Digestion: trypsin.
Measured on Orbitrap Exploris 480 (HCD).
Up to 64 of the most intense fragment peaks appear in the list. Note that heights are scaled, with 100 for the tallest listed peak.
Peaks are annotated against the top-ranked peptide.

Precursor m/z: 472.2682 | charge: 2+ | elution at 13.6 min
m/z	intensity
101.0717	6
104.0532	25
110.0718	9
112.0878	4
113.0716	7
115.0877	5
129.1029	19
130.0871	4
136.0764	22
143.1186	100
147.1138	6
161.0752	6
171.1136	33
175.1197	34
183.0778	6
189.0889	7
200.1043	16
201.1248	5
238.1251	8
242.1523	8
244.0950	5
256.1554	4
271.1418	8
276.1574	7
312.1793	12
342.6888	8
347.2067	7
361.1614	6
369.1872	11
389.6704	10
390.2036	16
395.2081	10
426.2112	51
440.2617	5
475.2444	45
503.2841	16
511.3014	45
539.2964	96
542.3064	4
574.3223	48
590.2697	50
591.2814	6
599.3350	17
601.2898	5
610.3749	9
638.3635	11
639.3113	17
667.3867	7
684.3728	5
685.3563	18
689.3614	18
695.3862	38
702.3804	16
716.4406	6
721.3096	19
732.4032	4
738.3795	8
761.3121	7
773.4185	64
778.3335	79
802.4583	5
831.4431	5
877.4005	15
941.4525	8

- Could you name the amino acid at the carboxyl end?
  Lysine, i.e. K.

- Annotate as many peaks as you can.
  a2	143.1186
y7	773.4185
y5	574.3223
b2	171.1136
y1-18	129.1029
y6-17	685.3563
y3	390.2036
y6	702.3804
y4	503.2841
b3	242.1523
y6-18^2	342.6888
internal AQA	271.1418
y2	276.1574
y1	147.1138
imm. Q	101.0717
y6-18	684.3728
y1-17	130.0871

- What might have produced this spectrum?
  GIAQALNEK 99%
Probable co-eluting peptide: RPDGIVGMDYHR, charge 3, m/z 472.57; its peaks: y1 175.1197, y2 312.1793, b3 369.1872, b4 426.2112, y3 475.2444, b5 539.2964, y4 590.2697, b6 638.3635, b7 695.3862, y5 721.3096, y6 778.3335, y7 877.4005, b9 941.4525